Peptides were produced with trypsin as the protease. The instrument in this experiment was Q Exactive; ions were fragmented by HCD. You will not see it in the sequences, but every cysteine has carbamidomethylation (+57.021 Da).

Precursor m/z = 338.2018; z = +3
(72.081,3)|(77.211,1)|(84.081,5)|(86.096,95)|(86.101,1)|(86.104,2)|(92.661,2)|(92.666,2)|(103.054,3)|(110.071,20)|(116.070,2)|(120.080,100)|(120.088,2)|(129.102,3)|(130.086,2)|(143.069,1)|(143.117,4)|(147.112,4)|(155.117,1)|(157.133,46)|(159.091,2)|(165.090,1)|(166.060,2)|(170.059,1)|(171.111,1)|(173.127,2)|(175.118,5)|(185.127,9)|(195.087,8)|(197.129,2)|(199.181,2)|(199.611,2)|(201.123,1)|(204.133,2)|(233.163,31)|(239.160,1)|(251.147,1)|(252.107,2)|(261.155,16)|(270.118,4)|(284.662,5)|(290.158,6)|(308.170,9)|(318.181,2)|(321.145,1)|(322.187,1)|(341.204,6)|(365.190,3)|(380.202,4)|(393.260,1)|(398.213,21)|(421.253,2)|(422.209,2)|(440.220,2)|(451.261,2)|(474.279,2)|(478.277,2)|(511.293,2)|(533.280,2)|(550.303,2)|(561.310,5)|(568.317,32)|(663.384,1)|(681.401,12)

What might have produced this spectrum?
ALFLGIHGGK
Assignment confidence: 0.99

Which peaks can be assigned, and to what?
ion	m/z
y1	147.112
y2	204.133
y3	261.155
y4	398.213
y4^2+	199.611
y5	511.293
y6	568.317
y6^2+	284.662
y7	681.401
y7^2+	341.204
b2	185.127
y1-18	129.102
y1-17	130.086
y4-18	380.202
a2	157.133
internal-LG-28	143.117
internal-LG	171.111
internal-HG	195.087
internal-IH	251.147
internal-HGG	252.107
internal-GIH	308.170
internal-FLG	318.181
internal-GIHG	365.190
internal-LGIH	421.253
K-17 immonium	84.081
L/I immonium	86.096
H immonium	110.071
F immonium	120.080

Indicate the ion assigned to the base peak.
The ion observed at m/z 120.080 is F immonium. It represents the immonium ion of phenylalanine.

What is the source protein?
Interleukin-1 receptor antagonist protein (IL1RN, P18510), residues 80 to 89.

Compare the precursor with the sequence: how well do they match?
Theoretical m/z 338.2028; mass error -2.9 ppm.

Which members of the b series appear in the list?
b2.